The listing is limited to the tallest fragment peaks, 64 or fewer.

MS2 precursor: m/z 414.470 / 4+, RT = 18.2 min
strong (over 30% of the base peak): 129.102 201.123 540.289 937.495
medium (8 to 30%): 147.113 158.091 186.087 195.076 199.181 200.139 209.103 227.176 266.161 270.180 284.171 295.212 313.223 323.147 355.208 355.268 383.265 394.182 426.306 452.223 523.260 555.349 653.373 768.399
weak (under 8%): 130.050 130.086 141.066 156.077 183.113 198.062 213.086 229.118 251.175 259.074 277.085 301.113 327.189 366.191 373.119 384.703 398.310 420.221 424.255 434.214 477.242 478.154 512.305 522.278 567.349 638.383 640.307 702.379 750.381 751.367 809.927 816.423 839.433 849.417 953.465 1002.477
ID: AKLLEM(+15.99)NADLANAHK
Est. probability: 99%
Elemental formula: C70H119N21O23S
Explained intensity: 76%
Bonds covered: 12 of 14
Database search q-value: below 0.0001
Source protein: Ubiquitin carboxyl-terminal hydrolase (SMACR_00977, A0A8S8ZP99)
Protein positions: 152-166
Organism: Sordaria macrospora
Observed mass: 1653.851 Da
Fragment matches:
- 129.102: y1-H2O
- 130.086: y1-NH3
- 147.113: y1
- 158.091: int NA-CO
- 183.113: b2-NH3
- 186.087: int NA
- 199.181: int LL-CO
- 200.139: b2
- 201.123: int DL-CO
- 209.103: int AH
- 227.176: int LL
- 229.118: int DL
- 259.074: int EM(+15.99)-H2O
- 266.161: y2-H2O
- 277.085: int EM(+15.99)
- 284.171: y2
- 295.212: b3-H2O
- 301.113: int NAD
- 313.223: b3
- 323.147: int NAH
- 327.189: y6 2+
- 355.208: y3
- 355.268: int KLL
- 384.703: y7 2+
- 394.182: int ANAH
- 398.310: a4
- 420.221: y8 2+
- 426.306: b4
- 452.223: y4-NH3
- 477.242: y9 2+
- 523.260: y5-NH3
- 540.289: y5
- 555.349: b5
- 638.383: b6-CH4SO
- 653.373: y6
- 702.379: b6
- 750.381: y7-H2O
- 751.367: y7-NH3
- 768.399: y7
- 816.423: b7
- 839.433: y8

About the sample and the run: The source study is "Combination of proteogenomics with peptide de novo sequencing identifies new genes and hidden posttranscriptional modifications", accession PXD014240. The specimen is from Sordaria macrospora. Experimental condition: strain: R19027 (wild type); genotype: wild type; genome: PRJNA391581; material: mycelium; time: 7 days; medium: BMM liquid medium; method: trypsin digestion, pH 8. The proteins were cleaved with trypsin.